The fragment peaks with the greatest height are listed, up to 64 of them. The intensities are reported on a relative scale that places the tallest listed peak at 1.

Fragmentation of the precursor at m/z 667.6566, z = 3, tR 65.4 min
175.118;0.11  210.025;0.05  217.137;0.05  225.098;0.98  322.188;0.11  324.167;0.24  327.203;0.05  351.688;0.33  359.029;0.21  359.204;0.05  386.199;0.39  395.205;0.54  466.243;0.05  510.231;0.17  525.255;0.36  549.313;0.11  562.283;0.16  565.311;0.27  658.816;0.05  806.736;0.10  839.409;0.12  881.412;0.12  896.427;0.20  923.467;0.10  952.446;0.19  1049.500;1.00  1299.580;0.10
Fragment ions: y1 at 175.118, y4 at 510.231, y8 at 881.412, y12 at 1299.580, y16++ at 839.409, b2 at 225.098, b3 at 324.167, b4 at 395.205, b5 at 466.243, b6 at 565.311, b7++ at 351.688, b9 at 952.446, b10 at 1049.500, b10++ at 525.255, b8-H2O++ at 386.199
Top hit: SHVAAVHSYPAGNTVGYDR (prob. 0.99)
Intensity explained: 80% | Protein match: Broad specificity amino-acid racemase (alr, Q88GJ9) | Measured neutral mass: 1999.948 Da

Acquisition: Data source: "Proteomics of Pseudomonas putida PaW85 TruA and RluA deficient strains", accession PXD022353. organism=Pseudomonas putida KT2440. Sample details: strain: PaW85 (KT2440 isogenic); material: whole cells; genotype: wild type; medium: M9 glucose + casamino acids; time: mid-log phase. enzyme=trypsin. The instrument in this experiment was LTQ Orbitrap XL.